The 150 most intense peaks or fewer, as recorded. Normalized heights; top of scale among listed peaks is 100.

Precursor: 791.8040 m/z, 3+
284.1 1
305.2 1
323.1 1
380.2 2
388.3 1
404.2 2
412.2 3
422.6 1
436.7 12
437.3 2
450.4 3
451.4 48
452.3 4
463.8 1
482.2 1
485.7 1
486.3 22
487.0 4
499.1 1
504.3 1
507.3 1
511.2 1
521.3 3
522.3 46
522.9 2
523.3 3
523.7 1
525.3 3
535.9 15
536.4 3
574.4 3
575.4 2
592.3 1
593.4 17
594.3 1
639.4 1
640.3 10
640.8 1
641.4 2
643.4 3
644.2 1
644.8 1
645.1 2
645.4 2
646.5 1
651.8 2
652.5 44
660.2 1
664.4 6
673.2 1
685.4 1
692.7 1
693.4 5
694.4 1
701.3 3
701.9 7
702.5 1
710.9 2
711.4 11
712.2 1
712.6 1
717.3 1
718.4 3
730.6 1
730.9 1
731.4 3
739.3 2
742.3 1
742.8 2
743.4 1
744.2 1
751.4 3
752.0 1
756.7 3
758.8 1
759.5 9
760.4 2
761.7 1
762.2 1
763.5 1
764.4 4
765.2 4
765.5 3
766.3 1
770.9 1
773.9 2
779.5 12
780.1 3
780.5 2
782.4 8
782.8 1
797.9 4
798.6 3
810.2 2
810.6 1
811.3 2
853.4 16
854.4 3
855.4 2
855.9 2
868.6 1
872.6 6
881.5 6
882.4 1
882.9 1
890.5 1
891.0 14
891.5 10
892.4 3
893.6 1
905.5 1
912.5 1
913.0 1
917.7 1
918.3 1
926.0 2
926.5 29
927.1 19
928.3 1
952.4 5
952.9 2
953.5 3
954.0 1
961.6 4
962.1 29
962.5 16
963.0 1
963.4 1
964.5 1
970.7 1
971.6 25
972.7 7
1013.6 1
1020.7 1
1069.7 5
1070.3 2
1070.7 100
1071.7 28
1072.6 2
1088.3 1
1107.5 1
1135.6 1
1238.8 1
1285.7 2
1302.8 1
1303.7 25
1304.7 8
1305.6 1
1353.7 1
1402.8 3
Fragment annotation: 404.2 = b1; 436.7 = b6^2; 451.4 = y1; 452.3 = y1 M+1; 486.3 = b7^2; 522.3 = y2; 535.9 = b8^2; 574.4 = b3; 593.4 = y3; 594.3 = y3 M+1; 645.4 = b4; 652.5 = y10^2; 664.4 = y4; 701.9 = y11^2; 751.4 = y12^2; 759.5 = b5; 760.4 = b5 M+1; 779.5 = y5; 872.6 = b6; 891.0 = b15^2; 926.5 = b16^2; 962.1 = b17^2; 971.6 = b7; 972.7 = b7 M+1; 1070.7 = b8; 1071.7 = b8 M+1; 1303.7 = y10; 1304.7 = y10 M+1; 1402.8 = y11
Peptide: [+304.2071]-VGLANLVVPADQLDAAAK[+304.2071] (high, 99%)
Modified residues: a TMTpro tag on the N-terminus and a TMTpro tag on K18
Molecular formula: C94[13C]14H183N23[15N]4O31
Theoretical neutral mass: 2372.3924 Da
Cleavages seen: 12 of 17
Protein match: Enoyl-CoA hydratase (KY5_1755c, A0A291Q5L4)
Position in protein: 198-215
Order not fixed by the main ion series: G2-L3, P9-L13

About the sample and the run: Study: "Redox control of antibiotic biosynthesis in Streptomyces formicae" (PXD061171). The sample under study is from Streptomyces formicae. Conditions of this sample: material: whole-cell biomass; medium: SFM agar; time: 5 days growth. Peptides were generated by digestion with trypsin. Acquisition: CID on Orbitrap Eclipse. Expect fragment mass errors of up to 0.5 m/z.